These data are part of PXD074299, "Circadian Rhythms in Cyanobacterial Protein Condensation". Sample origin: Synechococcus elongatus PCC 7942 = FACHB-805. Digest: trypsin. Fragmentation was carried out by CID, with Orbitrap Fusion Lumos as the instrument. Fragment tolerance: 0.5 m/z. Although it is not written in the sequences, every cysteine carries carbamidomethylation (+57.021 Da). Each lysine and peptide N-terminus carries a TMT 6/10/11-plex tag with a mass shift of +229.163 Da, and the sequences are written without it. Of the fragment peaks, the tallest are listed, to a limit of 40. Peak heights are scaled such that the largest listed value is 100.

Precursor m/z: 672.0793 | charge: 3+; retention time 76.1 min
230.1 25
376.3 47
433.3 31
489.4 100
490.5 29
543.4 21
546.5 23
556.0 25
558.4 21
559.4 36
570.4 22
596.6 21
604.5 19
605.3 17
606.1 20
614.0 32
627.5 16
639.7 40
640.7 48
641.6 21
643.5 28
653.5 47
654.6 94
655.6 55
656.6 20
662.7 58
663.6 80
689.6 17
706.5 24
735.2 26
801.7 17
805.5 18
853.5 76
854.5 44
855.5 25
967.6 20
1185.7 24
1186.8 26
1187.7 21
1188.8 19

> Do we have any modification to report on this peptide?
No modification to report.

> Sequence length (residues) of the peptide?
Residue count: 14.

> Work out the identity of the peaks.
376.3 [y1+ +K], 433.3 [y2+ +G], 546.5 [y3+ +L], 706.5 [y4+ +C], 805.5 [y5+ +V], 558.4 [y13+++], 556.0 [b8++], 735.2 [b11++ +VVC], 596.6 [b9-H2O++], 570.4 [a3+]

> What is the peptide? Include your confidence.
LRVPSNITVVCLGK (firm, 99%)

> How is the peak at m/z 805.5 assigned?
The annotation at m/z 805.5 is y5+, which stands for the last 5 residues (VCLGK), charge 1+.

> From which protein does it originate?
Deoxycytidine triphosphate deaminase (Synpcc7942_1900, Q31LY9), residues 103 to 116.